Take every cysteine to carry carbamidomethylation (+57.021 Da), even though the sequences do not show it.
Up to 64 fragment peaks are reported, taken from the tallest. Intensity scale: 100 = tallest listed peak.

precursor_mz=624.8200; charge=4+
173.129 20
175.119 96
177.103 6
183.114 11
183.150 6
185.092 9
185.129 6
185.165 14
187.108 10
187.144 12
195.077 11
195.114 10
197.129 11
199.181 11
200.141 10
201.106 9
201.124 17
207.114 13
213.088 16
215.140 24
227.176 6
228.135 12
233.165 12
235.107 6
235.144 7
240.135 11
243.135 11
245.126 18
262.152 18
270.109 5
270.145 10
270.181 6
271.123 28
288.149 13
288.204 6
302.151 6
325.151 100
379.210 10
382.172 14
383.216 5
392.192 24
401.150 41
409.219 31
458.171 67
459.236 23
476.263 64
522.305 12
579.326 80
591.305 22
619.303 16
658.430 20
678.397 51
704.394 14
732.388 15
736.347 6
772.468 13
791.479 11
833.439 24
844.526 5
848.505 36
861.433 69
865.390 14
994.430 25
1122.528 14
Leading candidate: MRPSFLEIISSIKEEMEPGFR (0.99)
Modified residues: none
Chemical formula: C111H178N28O33S2
Precursor error: -1.7 ppm
Measured neutral mass: 2495.251 Da
Peak labels: 175.119: y1; 379.210: y3; 476.263: y4; 736.347: y6; 865.390: y7; 994.430: y8; 1122.528: y9; 288.149: b2; 619.303: b5; 732.388: b6; 861.433: b7; 459.236: y4-17; 271.123: b2-17; 591.305: a5; 704.394: a6; 833.439: a7; 302.151: internal-PGF

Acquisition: The sample was taken from Homo sapiens. Sample details: material: urinary exosomes. Enzyme: trypsin. For these spectra the fragmentation method was HCD.